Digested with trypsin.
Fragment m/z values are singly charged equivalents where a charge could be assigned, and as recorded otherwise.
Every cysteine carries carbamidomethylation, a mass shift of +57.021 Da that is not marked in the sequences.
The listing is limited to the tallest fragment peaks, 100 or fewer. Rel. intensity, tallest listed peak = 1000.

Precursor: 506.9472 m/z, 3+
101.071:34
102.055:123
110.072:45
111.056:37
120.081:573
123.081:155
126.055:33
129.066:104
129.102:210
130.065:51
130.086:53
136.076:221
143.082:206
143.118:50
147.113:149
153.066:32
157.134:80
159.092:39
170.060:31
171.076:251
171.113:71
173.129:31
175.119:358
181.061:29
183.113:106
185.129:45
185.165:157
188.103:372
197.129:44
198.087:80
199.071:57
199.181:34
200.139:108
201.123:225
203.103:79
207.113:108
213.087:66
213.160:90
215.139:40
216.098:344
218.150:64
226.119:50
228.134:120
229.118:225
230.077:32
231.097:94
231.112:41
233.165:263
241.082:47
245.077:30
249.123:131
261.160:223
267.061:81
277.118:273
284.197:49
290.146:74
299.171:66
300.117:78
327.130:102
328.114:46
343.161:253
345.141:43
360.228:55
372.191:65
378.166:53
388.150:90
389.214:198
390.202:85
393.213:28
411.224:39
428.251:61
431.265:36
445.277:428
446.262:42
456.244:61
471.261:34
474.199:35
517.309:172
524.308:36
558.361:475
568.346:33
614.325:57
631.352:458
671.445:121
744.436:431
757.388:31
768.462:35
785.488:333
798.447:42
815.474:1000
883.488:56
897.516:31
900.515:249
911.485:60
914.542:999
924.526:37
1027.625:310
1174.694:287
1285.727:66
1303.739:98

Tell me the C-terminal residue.
That is arginine (R).

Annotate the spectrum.
y1 (175.119); y2 (290.146); y3 (389.214); y4 (517.309); y5 (631.352); y6 (744.436); y7 (815.474); y8 (914.542); y9 (1027.625); y10 (1174.694); y11 (1303.739); b2 (216.098); b3 (345.141); y3-NH3 (372.191); y5-NH3 (614.325); y7-NH3 (798.447); y8-NH3 (897.516); y11-H2O (1285.727); b2-H2O (198.087); b2-NH3 (199.071); b3-H2O (327.130); b3-NH3 (328.114); b4-H2O (474.199); b7-H2O (757.388); a2 (188.103); int VA-CO (143.118); int AL-CO (157.134); int VA (171.113); int AL (185.129); int IV-CO (185.165); int LN-CO (200.139); int TE-CO (203.103); int TE-H2O (213.087); int IV (213.160); int LN (228.134); int TE (231.097); int FI-CO (233.165); int EF-CO (249.123); int FI (261.160); int EF (277.118); int IVA (284.197); int ALN (299.171); int FIV (360.228); int TEF (378.166); int EFI (390.202); int FIVA (431.265); immonium E (102.055); immonium F (120.081)

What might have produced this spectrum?
1. NTEFIVALNKVDR, almost certain, 99%